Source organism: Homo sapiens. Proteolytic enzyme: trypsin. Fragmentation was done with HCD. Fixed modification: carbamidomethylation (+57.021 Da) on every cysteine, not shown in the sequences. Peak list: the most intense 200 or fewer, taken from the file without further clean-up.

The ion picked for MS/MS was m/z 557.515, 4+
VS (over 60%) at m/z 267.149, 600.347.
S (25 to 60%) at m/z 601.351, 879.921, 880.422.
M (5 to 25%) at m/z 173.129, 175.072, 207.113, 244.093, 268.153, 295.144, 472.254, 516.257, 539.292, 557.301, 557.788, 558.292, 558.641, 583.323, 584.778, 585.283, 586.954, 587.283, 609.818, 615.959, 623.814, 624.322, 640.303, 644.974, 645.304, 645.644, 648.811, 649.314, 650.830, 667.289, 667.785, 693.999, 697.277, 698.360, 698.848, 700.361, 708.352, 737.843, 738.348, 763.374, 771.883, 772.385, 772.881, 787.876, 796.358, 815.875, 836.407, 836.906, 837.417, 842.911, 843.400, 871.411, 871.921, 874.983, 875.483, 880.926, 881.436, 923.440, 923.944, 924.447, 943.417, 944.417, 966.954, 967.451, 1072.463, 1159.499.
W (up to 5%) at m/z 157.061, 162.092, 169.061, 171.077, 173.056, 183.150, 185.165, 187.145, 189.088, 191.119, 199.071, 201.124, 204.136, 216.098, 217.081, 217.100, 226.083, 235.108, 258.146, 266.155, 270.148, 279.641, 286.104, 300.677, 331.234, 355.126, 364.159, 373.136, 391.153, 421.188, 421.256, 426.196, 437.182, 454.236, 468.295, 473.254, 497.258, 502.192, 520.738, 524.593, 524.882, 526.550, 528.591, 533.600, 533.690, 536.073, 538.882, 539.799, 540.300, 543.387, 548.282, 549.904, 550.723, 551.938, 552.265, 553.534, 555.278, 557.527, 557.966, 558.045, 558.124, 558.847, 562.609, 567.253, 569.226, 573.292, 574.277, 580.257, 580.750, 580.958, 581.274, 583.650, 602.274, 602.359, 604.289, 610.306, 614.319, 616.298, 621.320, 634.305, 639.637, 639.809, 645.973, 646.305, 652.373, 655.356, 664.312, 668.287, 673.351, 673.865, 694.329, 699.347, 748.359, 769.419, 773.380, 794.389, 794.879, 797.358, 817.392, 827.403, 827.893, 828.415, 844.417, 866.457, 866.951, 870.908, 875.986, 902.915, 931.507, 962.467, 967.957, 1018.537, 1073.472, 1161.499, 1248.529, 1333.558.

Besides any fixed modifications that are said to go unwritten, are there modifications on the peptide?
No, none.

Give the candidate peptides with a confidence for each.
FFSSSEFVQHRCDPAREK (high)

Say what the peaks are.
600.347  y5
300.677  y5^2
516.257  y8^2
584.778  y9^2
648.811  y10^2
771.883  y12^2
836.407  y13^2
879.921  y14^2
586.954  y14^3
923.440  y15^2
615.959  y15^3
966.954  y16^2
644.974  y16^3
693.999  y17^3
295.144  b2
258.146  y2-H2O
583.323  y5-NH3
639.809  y10-H2O^2
640.303  y10-NH3^2
763.374  y12-NH3^2
827.403  y13-H2O^2
827.893  y13-NH3^2
870.908  y14-H2O^2
871.411  y14-NH3^2
267.149  a2
157.061  internal SS-H2O
175.072  internal SS
189.088  internal SE-CO
199.071  internal SE-H2O
207.113  internal FS-CO
217.081  internal SE
235.108  internal FS
569.226  internal HRCD
268.153  a2 iso1
585.283  y9^2 iso1
587.283  y14^3 iso1
601.351  y5 iso1
602.359  y5 iso2
616.298  y15^3 iso1
645.304  y16^3 iso1
645.644  y16^3 iso2
645.973  y16^3 iso3
649.314  y10^2 iso1
694.329  y17^3 iso1
772.385  y12^2 iso1
772.881  y12^2 iso2
773.380  y12^2 iso3
836.906  y13^2 iso1
880.422  y14^2 iso1
880.926  y14^2 iso2
923.944  y15^2 iso1
924.447  y15^2 iso2
967.451  y16^2 iso1
967.957  y16^2 iso2

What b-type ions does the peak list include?
b2.

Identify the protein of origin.
Zinc finger protein 319 (ZNF319, Q9P2F9), residues 467 to 484.

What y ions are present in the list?
y5, y8, y9, y10, y12, y13, y14, y15, y16 and y17.